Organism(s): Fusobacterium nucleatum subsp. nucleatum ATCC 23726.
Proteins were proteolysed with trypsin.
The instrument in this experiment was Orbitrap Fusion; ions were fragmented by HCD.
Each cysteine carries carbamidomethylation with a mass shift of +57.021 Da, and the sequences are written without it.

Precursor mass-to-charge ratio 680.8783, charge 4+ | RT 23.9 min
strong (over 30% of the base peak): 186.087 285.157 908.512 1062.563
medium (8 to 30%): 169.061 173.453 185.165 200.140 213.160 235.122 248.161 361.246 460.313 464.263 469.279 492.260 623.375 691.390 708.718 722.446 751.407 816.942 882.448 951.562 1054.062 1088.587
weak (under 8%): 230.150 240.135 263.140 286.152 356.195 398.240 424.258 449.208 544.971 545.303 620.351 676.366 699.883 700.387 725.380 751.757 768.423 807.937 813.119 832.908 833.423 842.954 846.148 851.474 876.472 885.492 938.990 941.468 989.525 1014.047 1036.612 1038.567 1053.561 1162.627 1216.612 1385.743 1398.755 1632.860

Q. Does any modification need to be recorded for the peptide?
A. Nope.

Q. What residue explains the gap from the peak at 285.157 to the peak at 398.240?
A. gap=113.083; residue=leucine or isoleucine (L/I); residue mass=113.084

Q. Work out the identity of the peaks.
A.
y(2): 248.161
y(3): 361.246
y(4): 460.313
y(5): 623.375
y(6): 722.446
y(7): 851.474
y(8): 908.512
y(9): 1036.612
y(12): 1398.755
y(12)^2: 699.883
y(13)^2: 768.423
y(14): 1632.860
y(14)^2: 816.942
y(14)^3: 544.971
y(18)^2: 1014.047
y(18)^3: 676.366
y(19)^2: 1062.563
y(19)^3: 708.718
y(20)^3: 751.407
b(2): 186.087
b(3): 285.157
b(4): 398.240
b(5): 469.279
b(10): 951.562
b(16)^2: 842.954
y(2)-H2O: 230.150
y(14)-H2O^2: 807.937
y(15)-H2O^2: 876.472
y(19)-H2O^2: 1053.561
y(19)-NH3^2: 1054.062
b(2)-NH3: 169.061
internal-VL-CO: 185.165
internal-AK: 200.140
internal-VL: 213.160
internal-HP: 235.122
internal-VY: 263.140
internal-PGSIH: 492.260
y(14)^3 13C: 545.303
y(12)^2 13C: 700.387

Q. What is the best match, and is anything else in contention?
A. GQVLAKPGSIHPHTNFKGEVYVLTK
Chance of being right: 99%

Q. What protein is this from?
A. Elongation factor Tu (tuf, Q8R603), residues 290 to 314.

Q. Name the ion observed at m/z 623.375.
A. m/z 623.375 is labelled y(5), which refers to the last 5 residues (YVLTK), charge 1+.

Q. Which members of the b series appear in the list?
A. b2, b3, b4, b5, b10 and b16.